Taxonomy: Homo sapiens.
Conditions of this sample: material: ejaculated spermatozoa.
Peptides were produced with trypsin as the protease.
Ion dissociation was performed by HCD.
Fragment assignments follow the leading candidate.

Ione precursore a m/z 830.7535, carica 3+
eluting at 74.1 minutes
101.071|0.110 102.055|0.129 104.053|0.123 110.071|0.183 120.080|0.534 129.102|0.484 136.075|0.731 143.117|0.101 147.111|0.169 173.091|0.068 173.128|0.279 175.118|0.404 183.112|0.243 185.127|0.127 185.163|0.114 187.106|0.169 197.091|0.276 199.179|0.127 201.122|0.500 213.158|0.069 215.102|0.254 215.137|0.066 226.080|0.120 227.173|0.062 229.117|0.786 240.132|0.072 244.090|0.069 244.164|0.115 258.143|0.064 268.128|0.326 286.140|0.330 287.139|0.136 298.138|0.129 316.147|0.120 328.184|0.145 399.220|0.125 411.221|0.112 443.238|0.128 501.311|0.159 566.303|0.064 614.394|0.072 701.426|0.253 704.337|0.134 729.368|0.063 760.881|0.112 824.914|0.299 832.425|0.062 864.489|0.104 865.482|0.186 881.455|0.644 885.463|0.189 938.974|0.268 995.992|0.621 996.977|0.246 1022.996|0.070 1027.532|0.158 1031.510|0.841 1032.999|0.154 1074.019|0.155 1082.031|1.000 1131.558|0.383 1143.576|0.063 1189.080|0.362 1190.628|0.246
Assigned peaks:
y1	175.118
y4	566.303
y5	729.368
y6	885.463
y6(2+)	443.238
y10(2+)	704.337
y11(2+)	760.881
y12(2+)	824.914
y14(2+)	938.974
y15(2+)	995.992
y16(2+)	1031.510
y17(2+)	1082.031
y18(2+)	1131.558
y19(2+)	1189.080
b2	229.117
b3	328.184
y16-NH3(2+)	1022.996
b4-H2O	411.221
a2	201.122
int TA	173.091
int DV-CO	187.106
int DV	215.102
int DVT-H2O	298.138
int DVT	316.147
imm(Q)	101.071
imm(M)	104.053
imm(F)	120.080
imm(Y)	136.075
Rank 1: IDVTANDIQLMYLDRYPFFR 99%
Formula: C115H172N28O32S; Calculated mass: 2489.2413 Da; Explained intensity: 58%; Bonds covered: 13 of 19; From protein: Protein disulfide-isomerase-like protein of the testis (PDILT, Q8N807); Residues: 445-464; Organism: Homo sapiens; Neutral mass: 2489.239 Da; Residues whose order the peaks leave open: D7-I8, M11-D14, P17-F19